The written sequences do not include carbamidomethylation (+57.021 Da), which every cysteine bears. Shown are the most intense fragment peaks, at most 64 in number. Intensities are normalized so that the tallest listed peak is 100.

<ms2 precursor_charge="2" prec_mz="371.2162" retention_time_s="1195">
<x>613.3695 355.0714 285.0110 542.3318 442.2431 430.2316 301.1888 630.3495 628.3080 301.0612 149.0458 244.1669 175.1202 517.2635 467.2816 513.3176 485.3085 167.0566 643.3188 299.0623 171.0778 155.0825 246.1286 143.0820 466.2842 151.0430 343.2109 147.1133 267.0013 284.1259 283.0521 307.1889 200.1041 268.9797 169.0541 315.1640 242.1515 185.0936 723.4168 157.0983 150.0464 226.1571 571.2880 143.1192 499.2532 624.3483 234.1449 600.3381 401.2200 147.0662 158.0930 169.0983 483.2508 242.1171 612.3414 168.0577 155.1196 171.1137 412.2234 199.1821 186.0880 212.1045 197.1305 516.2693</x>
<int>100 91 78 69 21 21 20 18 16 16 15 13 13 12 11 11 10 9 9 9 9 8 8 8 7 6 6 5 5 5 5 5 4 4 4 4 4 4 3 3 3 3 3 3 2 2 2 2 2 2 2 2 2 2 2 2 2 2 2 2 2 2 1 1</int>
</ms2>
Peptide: GAAGIAGPK, probability 99%
Mods: none | Molecular formula: C32H56N10O10 | Theoretical neutral mass: 740.4181 Da | Matched intensity: 33% | Backbone bonds with an ion: 6 of 8 | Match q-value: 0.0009 | Source protein: Collagen alpha-1(II) chain (COL2A1, P02458) | Position in protein: 756-764 | Precursor neutral mass: 740.418 Da
Matched peaks: 147.1133 is y1 | 200.1041 is b3 | 226.1571 is y2-H2O | 242.1515 is internal AGI | 244.1669 is y2 | 301.1888 is y3 | 307.1889 is y7++ | 485.3085 is y5 | 542.3318 is y6 | 613.3695 is y7

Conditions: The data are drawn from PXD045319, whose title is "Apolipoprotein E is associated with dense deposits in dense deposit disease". Biological source: Homo sapiens. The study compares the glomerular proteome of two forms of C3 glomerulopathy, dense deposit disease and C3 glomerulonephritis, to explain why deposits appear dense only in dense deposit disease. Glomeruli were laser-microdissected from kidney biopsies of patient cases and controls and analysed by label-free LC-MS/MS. The digestion used trypsin.